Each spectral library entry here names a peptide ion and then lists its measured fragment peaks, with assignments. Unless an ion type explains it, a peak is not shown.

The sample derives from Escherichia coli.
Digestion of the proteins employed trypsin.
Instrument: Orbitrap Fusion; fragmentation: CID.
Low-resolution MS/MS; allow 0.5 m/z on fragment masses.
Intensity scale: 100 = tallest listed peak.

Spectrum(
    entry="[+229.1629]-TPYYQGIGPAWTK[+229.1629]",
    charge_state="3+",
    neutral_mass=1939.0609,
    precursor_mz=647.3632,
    peaks={332.2: (6, "y3²⁺"), 376.2: (60, "y1"), 377.3: (9, "y1 13C"), 416.3: (79, "y5²⁺"), 441.6: (8, "b5²⁺"), 444.8: (81, "y6²⁺"), 470.1: (23, "b6²⁺"), 477.3: (100, "y2"), 478.3: (10, "y2 13C"), 501.5: (9, "y7²⁺"), 526.9: (57, "b7²⁺"), 529.8: (23, "y8²⁺"), 555.3: (88, "b8²⁺"), 591.2: (12, "b3"), 603.9: (25, "b9²⁺"), 641.3: (9, "precursor-H2O³⁺"), 663.3: (55, "y3"), 664.3: (15, "y3 13C"), 732.3: (79, "b11²⁺"), 734.4: (5, "y4"), 754.4: (11, "b4"), 755.2: (5, "b4 13C"), 774.0: (34, "b12-H2O²⁺"), 783.1: (96, "b12²⁺"), 813.5: (10, "y5-H2O"), 831.5: (55, "y5"), 832.5: (16, "y5 13C"), 888.4: (41, "y6"), 889.5: (13, "y6 13C"), 939.5: (27, "b6"), 940.5: (8, "b6 13C"), 1052.5: (97, "b7"), 1053.6: (34, "b7 13C"), 1109.5: (67, "b8"), 1110.6: (30, "b8 13C"), 1277.6: (17, "b10"), 1278.7: (4, "b10 13C")}
)
How sure: very strong

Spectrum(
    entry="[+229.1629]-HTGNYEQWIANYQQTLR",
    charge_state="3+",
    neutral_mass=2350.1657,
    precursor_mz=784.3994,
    peaks={288.2: (4, "y2"), 389.2: (11, "y3"), 466.2: (5, "b6²⁺"), 517.3: (18, "y4"), 518.4: (6, "y4 13C"), 530.2: (22, "b7²⁺"), 621.4: (3, "b4-H2O"), 623.2: (59, "b8²⁺"), 645.3: (25, "y5"), 680.3: (72, "b9²⁺"), 715.6: (100, "b10²⁺"), 763.4: (13, "b11-H2O²⁺"), 808.4: (19, "y6"), 853.8: (23, "b12²⁺"), 918.4: (59, "b13²⁺"), 922.4: (41, "y7"), 923.5: (29, "y7 13C"), 931.4: (6, "b6"), 982.4: (59, "b14²⁺"), 993.5: (78, "y8"), 994.5: (51, "y8 13C"), 1032.9: (32, "b15²⁺"), 1059.4: (12, "b7"), 1060.5: (8, "b7 13C"), 1089.5: (63, "b16²⁺"), 1106.5: (14, "y9"), 1245.6: (4, "b8"), 1292.7: (5, "y10"), 1358.6: (3, "b9")}
)
How sure: very strong

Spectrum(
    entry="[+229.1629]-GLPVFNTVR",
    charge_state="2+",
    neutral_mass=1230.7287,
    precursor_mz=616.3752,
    peaks={175.1: (2, "y1"), 259.2: (5, "a1"), 274.2: (2, "y2"), 287.1: (20, "b1"), 372.3: (25, "a2"), 375.1: (2, "y3"), 400.3: (40, "b2"), 401.2: (2, "b2 13C"), 472.2: (6, "y4-NH3"), 489.2: (2, "y4"), 497.2: (2, "b3"), 596.4: (33, "b4"), 607.3: (21, "precursor-H2O²⁺"), 636.2: (3, "y5"), 735.4: (2, "y6"), 743.5: (20, "b5"), 815.5: (2, "y7-NH3"), 832.4: (100, "y7"), 833.6: (20, "y7 13C"), 857.4: (12, "b6"), 858.4: (1, "b6 13C"), 940.5: (8, "b7-H2O"), 945.5: (8, "y8"), 958.6: (17, "b7"), 1029.6: (5, "a8"), 1039.6: (7, "b8-H2O"), 1057.5: (19, "b8"), 1058.5: (2, "b8 13C")}
)
How sure: very strong